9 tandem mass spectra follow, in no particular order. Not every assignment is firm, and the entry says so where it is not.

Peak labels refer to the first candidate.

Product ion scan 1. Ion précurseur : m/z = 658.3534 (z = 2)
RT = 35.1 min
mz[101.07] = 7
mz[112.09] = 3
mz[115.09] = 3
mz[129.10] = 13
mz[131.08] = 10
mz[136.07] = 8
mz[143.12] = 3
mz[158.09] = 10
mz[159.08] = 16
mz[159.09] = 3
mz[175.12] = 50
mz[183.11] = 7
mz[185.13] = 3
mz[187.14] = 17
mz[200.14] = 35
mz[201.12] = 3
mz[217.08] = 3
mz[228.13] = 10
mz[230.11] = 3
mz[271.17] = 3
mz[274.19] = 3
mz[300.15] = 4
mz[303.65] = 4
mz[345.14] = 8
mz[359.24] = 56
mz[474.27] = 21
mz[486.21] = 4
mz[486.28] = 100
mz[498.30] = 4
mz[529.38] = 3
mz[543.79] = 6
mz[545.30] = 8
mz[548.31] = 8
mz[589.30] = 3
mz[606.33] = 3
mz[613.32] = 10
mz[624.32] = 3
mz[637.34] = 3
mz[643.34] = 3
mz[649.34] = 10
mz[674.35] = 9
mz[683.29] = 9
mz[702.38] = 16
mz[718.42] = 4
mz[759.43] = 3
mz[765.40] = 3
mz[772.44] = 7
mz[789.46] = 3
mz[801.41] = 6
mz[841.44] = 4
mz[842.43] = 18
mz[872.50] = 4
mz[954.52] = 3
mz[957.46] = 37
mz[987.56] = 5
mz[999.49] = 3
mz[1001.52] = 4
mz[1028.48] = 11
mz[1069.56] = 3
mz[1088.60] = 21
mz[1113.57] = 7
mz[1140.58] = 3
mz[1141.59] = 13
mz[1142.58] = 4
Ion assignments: 175.12 is y1 +R, 359.24 is y3 +AL, 474.27 is y4 +D, 589.30 is y5 +D, 702.38 is y6 +L, 486.28 is y8++ +LR, 543.79 is y9++ +D, 159.08 is b2 +SA, 230.11 is b3 +A, 345.14 is b4 +D, 842.43 is b8, 957.46 is b9 +D, 1141.59 is b11 +AL, 158.09 is y1-NH3, 271.17 is y2-NH3, 1069.56 is y9-NH3, 606.33 is y11-NH3++, 131.08 is a2, 649.34 is prec-H2O++, 185.13 is internal AL, 300.15 is internal ADL, 498.30 is internal DLRL, 112.09 is immonium R-NH3
What it could be:
  SAADLRLDDALR (99%)
Modified residues: none; Observed mass: 1314.692 Da; Order not fixed by the main ion series: S1-A2, L5-R6, A10-L11

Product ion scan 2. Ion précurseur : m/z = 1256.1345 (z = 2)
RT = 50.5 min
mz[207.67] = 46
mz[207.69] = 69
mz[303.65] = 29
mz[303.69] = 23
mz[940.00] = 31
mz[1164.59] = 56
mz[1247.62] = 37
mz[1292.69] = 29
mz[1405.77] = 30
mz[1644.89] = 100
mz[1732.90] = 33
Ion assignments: 1164.59 is y11, 1292.69 is y12 +K, 1405.77 is y13 +I, 1644.89 is y16 +PAA, 940.00 is y18++ +FS
What it could be:
  GNASTSDFSPAAIKDTVAAAYNIAR (60%)
Observed mass: 2510.254 Da

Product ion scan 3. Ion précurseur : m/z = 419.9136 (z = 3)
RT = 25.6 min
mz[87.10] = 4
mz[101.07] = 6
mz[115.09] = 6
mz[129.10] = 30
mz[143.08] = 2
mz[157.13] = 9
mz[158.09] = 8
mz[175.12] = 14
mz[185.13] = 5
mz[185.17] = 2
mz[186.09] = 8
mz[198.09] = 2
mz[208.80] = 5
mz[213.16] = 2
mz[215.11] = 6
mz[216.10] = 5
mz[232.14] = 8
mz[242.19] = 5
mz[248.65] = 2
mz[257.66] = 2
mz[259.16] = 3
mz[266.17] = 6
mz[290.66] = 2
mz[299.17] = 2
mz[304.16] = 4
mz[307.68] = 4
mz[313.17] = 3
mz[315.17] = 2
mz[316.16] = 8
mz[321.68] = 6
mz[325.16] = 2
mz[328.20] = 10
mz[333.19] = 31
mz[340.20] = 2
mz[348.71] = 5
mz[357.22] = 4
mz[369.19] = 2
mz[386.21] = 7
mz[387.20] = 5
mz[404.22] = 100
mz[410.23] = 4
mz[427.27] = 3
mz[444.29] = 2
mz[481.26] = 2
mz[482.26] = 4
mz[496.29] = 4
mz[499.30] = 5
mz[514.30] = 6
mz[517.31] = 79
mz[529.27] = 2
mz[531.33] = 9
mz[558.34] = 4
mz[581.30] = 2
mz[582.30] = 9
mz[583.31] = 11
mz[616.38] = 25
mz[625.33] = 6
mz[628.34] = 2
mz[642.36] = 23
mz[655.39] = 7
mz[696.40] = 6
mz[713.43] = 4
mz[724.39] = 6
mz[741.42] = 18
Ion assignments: 175.12 is y1 +R, 232.14 is y2 +G, 333.19 is y3 +T, 404.22 is y4 +A, 517.31 is y5 +L, 259.16 is y5++, 616.38 is y6 +V, 242.19 is b2 +LK, 427.27 is b4 +GQ, 514.30 is b5 +S, 257.66 is b5++, 642.36 is b6 +Q, 321.68 is b6++, 741.42 is b7 +V, 158.09 is y1-NH3, 215.11 is y2-NH3, 316.16 is y3-NH3, 386.21 is y4-H2O, 387.20 is y4-NH3, 499.30 is y5-H2O, 496.29 is b5-H2O, 248.65 is b5-H2O++, 625.33 is b6-NH3, 313.17 is b6-NH3++, 724.39 is b7-NH3, 713.43 is a7, 157.13 is internal LA-CO, 185.13 is internal LA, 185.17 is internal VL-CO, 186.09 is internal GQ, 198.09 is internal QS-H2O, 213.16 is internal VL, 216.10 is internal QS, 315.17 is internal SQV, 101.07 is immonium Q
What it could be:
  LKGQSQVLATGR (95%)
  KLGQSQVLATGR (5%)
These differ by one swap of neighbours.
Modified residues: none; Observed mass: 1256.719 Da; Order not fixed by the main ion series: L1-K2, G3-Q4

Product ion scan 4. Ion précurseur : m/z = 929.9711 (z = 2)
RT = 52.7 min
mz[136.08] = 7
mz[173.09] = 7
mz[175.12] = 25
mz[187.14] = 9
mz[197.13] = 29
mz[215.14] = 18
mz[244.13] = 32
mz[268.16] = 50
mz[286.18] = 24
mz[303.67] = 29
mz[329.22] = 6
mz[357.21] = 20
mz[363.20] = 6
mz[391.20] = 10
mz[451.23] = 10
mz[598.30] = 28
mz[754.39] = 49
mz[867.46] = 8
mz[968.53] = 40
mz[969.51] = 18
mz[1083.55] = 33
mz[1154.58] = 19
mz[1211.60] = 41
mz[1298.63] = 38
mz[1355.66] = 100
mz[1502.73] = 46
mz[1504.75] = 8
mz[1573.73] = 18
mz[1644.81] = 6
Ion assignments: 175.12 is y1 +R, 451.23 is y3 +FE, 598.30 is y4 +F, 754.39 is y6 +GV, 867.46 is y7 +L, 968.53 is y8 +T, 1083.55 is y9 +D, 1154.58 is y10 +A, 1211.60 is y11 +G, 1298.63 is y12 +S, 1355.66 is y13 +G, 1502.73 is y14 +F, 1644.81 is y16 +AA, 215.14 is b2 +IT, 286.18 is b3 +A, 357.21 is b4 +A, 197.13 is b2-H2O, 268.16 is b3-H2O, 187.14 is a2, 329.22 is a4, 173.09 is internal TA, 244.13 is internal TAA, 391.20 is internal TAAF
What it could be:
  ITAAFGSGADTLGVFFER (99%)
Modified residues: none; Observed mass: 1857.928 Da; Order not fixed by the main ion series: I1-T2, G13-V14, F16-E17

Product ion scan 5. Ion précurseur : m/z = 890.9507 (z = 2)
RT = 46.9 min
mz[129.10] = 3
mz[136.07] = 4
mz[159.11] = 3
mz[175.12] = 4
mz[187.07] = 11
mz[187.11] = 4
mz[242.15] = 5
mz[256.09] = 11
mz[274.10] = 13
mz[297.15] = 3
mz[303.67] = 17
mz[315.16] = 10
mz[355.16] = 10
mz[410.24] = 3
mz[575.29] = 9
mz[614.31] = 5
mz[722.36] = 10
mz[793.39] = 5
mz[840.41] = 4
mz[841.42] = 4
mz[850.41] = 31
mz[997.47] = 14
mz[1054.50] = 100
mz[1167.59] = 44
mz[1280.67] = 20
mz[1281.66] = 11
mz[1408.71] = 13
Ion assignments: 175.12 is y1 +R, 575.29 is y5, 722.36 is y6 +F, 793.39 is y7 +A, 850.41 is y8 +G, 997.47 is y9 +F, 1054.50 is y10 +G, 1167.59 is y11 +I, 1280.67 is y12 +L, 187.07 is b2 +GE, 274.10 is b3 +S, 614.31 is b6 +VQL, 256.09 is b3-H2O, 355.16 is b4-H2O, 159.11 is internal SV-CO, 187.11 is internal SV, 242.15 is internal QL, 297.15 is internal SVQ-H2O, 315.16 is internal SVQ
What it could be:
  GESVQLIGFGAFSQGQR (99%)
Modified residues: none; Observed mass: 1779.887 Da; Order not fixed by the main ion series: G1-E2, V4-Q5, S13-Q16

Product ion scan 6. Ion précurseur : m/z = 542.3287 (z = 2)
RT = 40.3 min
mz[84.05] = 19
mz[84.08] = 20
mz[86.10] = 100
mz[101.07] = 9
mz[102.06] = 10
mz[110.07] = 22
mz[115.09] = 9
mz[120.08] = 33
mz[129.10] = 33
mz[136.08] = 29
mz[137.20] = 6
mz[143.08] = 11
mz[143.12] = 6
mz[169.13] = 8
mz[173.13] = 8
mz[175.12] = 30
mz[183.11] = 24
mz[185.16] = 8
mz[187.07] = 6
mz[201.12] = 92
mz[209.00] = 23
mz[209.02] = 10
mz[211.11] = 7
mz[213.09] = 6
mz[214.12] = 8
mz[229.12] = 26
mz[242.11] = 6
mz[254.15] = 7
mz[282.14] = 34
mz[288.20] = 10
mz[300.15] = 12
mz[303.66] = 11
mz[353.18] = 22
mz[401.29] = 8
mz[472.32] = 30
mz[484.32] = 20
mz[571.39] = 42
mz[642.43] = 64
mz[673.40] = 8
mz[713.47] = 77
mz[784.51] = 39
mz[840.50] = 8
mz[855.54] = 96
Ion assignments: 175.12 is y1 +R, 288.20 is y2 +I, 401.29 is y3 +L, 472.32 is y4 +A, 571.39 is y5 +V, 642.43 is y6 +A, 713.47 is y7 +A, 855.54 is y9 +AA, 229.12 is b2 +EV, 300.15 is b3 +A, 211.11 is b2-H2O, 282.14 is b3-H2O, 353.18 is b4-H2O, 102.06 is a1, 201.12 is a2, 115.09 is internal AA-CO, 143.08 is internal AA, 214.12 is internal AAA, 84.05 is immonium E-H2O, 86.10 is immonium L/I
What it could be:
  EVAAAAVALIR (99%)
Modified residues: none; Observed mass: 1082.643 Da; Order not fixed by the main ion series: E1-V2

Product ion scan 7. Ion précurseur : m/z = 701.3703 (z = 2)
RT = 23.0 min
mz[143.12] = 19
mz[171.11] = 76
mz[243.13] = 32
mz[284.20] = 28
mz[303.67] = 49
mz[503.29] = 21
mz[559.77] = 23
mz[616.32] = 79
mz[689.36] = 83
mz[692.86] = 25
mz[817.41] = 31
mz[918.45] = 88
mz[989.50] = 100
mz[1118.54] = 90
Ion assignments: 503.29 is y4, 689.36 is y6 +GE, 817.41 is y7 +Q, 918.45 is y8 +T, 989.50 is y9 +A, 1118.54 is y10 +E, 559.77 is y10++, 616.32 is y11++ +I, 171.11 is b2 +AV, 284.20 is b3 +I, 143.12 is a2, 692.86 is prec-NH3++, 243.13 is internal IE
What it could be:
  AVIEATQGEERAK (99%)
Modified residues: none; Observed mass: 1400.726 Da; Order not fixed by the main ion series: A1-V2, G8-E9, E10-K13

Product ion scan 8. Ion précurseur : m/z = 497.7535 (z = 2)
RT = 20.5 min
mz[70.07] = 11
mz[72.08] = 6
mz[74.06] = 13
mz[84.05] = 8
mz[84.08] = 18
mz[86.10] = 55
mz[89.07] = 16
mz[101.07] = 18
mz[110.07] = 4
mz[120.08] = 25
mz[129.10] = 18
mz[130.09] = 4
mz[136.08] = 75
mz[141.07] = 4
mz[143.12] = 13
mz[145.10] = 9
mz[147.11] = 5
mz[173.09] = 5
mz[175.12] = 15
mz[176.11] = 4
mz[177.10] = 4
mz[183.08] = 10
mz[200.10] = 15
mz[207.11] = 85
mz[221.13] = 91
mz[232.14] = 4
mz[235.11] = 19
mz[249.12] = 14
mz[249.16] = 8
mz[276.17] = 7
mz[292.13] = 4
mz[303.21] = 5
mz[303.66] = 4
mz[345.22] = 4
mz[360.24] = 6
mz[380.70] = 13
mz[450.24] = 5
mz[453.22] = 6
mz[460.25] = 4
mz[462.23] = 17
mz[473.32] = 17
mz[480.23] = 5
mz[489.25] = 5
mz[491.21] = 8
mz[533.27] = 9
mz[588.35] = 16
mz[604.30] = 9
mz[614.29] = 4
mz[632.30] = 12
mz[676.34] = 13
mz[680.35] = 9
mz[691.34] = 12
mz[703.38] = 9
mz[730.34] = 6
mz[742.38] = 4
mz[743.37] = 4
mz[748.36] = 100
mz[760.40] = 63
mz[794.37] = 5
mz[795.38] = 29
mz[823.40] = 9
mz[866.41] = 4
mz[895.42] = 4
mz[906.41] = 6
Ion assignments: 147.11 is y1 +K, 303.21 is y2 +R, 360.24 is y3 +G, 473.32 is y4 +L, 588.35 is y5 +D, 703.38 is y6 +D, 760.40 is y7 +G, 380.70 is y7++, 462.23 is y8++ +Y, 235.11 is b2 +AY, 292.13 is b3 +G, 129.10 is y1-H2O, 130.09 is y1-NH3, 742.38 is y7-H2O, 743.37 is y7-NH3, 207.11 is a2, 84.08 is immonium K-NH3, 86.10 is immonium L/I, 136.08 is immonium Y
What it could be:
  AYGDDLGRK (99%)
Modified residues: none; Observed mass: 993.492 Da; Order not fixed by the main ion series: none

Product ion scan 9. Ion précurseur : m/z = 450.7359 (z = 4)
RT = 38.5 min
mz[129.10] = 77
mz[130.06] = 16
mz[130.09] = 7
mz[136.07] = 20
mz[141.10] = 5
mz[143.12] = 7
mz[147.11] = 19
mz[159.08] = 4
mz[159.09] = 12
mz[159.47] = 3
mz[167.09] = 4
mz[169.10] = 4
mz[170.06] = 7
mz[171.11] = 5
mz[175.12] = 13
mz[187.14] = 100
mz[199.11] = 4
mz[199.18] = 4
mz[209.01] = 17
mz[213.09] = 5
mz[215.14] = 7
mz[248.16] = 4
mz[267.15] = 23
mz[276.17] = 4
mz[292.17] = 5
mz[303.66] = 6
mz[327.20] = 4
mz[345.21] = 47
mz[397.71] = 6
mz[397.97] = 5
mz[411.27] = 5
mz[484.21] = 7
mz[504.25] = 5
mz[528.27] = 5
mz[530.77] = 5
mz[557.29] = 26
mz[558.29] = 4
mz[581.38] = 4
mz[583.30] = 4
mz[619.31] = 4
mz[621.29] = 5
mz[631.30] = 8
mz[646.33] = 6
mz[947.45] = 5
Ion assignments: 147.11 is y1 +K, 248.16 is y2 +T, 345.21 is y3 +P, 557.29 is y5 +PD, 646.33 is y11++, 215.14 is b2 +TL, 129.10 is y1-H2O, 130.09 is y1-NH3, 327.20 is y3-H2O, 187.14 is a2, 171.11 is internal PT-CO, 199.11 is internal PT, 213.09 is internal PD, 276.17 is internal FK, 292.17 is internal YK, 504.25 is internal YKPD, 136.07 is immonium Y
What it could be:
  TLFFKEGEYKPDPTK (90%)
Modified residues: none; Observed mass: 1798.914 Da; Order not fixed by the main ion series: T1-L2, K5-K10, P11-D12

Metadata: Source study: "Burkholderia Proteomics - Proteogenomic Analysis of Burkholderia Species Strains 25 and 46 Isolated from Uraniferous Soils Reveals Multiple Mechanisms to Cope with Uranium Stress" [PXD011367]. Sample organism: Burkholderia sp. H5.7(2011). Enzymatic digestion was performed using trypsin. Analysis was carried out on Q Exactive.